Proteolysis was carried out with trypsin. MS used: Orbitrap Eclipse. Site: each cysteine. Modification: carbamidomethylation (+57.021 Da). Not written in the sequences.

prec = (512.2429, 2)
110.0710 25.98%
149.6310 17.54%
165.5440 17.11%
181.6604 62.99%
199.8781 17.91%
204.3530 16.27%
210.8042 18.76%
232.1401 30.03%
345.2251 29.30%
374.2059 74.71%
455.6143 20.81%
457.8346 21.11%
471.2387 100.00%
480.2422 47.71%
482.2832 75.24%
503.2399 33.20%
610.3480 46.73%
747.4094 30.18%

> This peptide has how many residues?
Residue count: 8.

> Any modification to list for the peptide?
Yes, oxidation on M2.

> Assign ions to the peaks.
y2	232.14
y3	345.23
y4	482.28
y5	610.35
y6	747.41
y6++	374.21
parent-CH4SO++	480.24
parent-H2O++	503.24
immonium H	110.07

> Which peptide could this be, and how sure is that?
EM(ox)HQHLGR (99%)

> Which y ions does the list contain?
y2, y3, y4, y5 and y6.